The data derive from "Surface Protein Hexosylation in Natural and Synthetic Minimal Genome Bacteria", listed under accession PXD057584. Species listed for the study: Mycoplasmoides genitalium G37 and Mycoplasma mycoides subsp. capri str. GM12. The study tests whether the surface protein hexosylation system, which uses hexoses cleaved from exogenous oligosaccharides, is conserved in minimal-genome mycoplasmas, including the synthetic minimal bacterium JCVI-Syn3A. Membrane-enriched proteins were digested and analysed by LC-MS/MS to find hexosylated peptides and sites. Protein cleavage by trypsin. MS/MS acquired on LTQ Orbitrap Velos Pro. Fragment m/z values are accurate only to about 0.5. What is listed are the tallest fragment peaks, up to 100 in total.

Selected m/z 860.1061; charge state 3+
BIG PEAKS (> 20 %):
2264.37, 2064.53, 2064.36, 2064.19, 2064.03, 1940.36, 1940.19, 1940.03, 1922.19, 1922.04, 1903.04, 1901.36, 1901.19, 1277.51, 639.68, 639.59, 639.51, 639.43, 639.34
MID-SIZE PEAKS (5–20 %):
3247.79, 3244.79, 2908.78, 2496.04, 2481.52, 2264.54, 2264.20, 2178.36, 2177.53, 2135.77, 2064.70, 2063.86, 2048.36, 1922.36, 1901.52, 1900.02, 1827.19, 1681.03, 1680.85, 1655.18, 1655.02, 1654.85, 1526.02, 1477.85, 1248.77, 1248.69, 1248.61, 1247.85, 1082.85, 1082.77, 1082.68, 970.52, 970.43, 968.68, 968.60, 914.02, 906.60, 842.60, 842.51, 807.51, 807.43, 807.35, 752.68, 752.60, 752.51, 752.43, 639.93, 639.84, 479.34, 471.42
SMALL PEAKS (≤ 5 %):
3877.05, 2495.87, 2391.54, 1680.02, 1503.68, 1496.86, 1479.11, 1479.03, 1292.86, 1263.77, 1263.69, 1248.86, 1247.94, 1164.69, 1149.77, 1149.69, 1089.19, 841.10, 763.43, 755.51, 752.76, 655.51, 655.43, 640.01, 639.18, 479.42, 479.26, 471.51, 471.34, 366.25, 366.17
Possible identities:
1) EGQSLYFVETDKVNSEIPAPVAGK - 99%
Elemental formula: C115H180N28O39
Mass error: +0.1 ppm
Matched intensity: 33%
Bond coverage: 12 of 23
Neutral mass: 2577.296 Da
Peak assignments: y5 = 471.42, y7 = 639.51, y8 = 752.60, y10 = 968.68, y11 = 1082.77, y13(2+) = 655.51, y15 = 1526.02, y15(2+) = 763.43, y16 = 1655.02, y18 = 1901.36, y19 = 2064.36, y20 = 2177.53, y20(2+) = 1089.19, y21 = 2264.37, b13 = 1496.86, b16 = 1827.19, b16(2+) = 914.02, b17 = 1940.19, b17(2+) = 970.52, y13-NH3 = 1292.86, b7-H2O = 807.43, b8-H2O = 906.60, b15-H2O = 1680.02, b15-NH3 = 1681.03, b17-H2O = 1922.19, y20 13C = 2178.36